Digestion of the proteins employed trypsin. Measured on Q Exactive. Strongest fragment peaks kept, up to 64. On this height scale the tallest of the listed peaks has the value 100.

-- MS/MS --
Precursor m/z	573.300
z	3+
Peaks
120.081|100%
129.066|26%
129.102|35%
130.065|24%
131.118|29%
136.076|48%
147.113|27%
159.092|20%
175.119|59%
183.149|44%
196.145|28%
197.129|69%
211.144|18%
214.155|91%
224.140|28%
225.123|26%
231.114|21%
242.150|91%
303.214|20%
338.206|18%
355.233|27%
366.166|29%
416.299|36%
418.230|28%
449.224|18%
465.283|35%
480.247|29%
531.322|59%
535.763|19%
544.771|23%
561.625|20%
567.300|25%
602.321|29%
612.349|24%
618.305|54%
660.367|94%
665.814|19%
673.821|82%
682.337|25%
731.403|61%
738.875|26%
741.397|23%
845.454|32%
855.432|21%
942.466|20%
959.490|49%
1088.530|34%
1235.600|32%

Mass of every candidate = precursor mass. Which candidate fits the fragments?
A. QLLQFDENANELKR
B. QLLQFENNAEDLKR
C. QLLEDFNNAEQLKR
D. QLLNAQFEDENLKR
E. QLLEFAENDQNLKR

Option: B; peptide: QLLQFENNAEDLKR. Matched b and y fragment ions: 11 for A, 17 for B, 7 for C, 7 for D and 7 for E.

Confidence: 99%
Fragment annotation: 175.119 y1; 303.214 y2; 416.299 y3; 531.322 y4; 660.367 y5; 731.403 y6; 845.454 y7; 959.490 y8; 480.247 y8++; 1088.530 y9; 544.771 y9++; 1235.600 y10; 618.305 y10++; 682.337 y11++; 738.875 y12++; 242.150 b2; 355.233 b3; 942.466 y8-NH3; 535.763 y9-H2O++; 673.821 y11-NH3++; 224.140 b2-H2O; 225.123 b2-NH3; 338.206 b3-NH3; 465.283 b4-H2O; 612.349 b5-H2O; 741.397 b6-H2O; 855.432 b7-H2O; 214.155 a2; 567.300 p-H2O+++; 120.081 F immonium